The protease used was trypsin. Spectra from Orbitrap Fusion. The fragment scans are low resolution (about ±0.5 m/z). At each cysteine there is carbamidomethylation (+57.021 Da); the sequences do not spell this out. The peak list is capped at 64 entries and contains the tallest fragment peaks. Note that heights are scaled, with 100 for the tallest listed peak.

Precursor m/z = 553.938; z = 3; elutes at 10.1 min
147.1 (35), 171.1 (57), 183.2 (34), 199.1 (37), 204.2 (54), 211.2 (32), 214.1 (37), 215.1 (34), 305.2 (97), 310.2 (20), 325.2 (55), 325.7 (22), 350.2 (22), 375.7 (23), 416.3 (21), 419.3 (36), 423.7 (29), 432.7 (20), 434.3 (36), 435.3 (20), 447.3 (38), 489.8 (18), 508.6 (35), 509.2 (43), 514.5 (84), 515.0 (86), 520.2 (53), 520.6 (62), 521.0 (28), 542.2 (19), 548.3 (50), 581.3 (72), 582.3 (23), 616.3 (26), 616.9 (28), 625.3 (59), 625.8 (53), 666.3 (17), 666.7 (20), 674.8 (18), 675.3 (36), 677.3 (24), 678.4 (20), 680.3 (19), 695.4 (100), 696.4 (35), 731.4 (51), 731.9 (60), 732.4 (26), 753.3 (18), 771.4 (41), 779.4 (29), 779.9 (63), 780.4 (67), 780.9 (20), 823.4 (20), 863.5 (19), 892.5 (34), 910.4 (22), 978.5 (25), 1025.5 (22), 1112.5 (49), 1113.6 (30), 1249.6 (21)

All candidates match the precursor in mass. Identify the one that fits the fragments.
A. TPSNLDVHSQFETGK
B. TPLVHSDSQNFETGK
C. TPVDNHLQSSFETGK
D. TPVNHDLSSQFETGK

TPLVHSDSQNFETGK, listed as B. The b and y ion matches total 10 for A, 20 for B, 9 for C and 11 for D.

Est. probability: 99%
Peaks accounted for: 695.4 y6, 305.2 y3, 581.3 y5, 779.9 y14^2+, 520.6 y14^3+, 625.3 y11^2+, 171.1 a2, 204.2 y2, 731.4 y13^2+, 548.3 b5, 1112.5 y10, 199.1 b2, 419.3 b8^2+, 434.3 y4, 696.4 y6 13C, 147.1 y1, 1113.6 y10 13C, 616.3 y11-H2O^2+, 677.3 y6-H2O, 375.7 b7^2+, 582.3 y5 13C, 1025.5 y9, 910.4 y8, 416.3 y4-H2O, 1249.6 y11, 823.4 y7, 674.8 y12^2+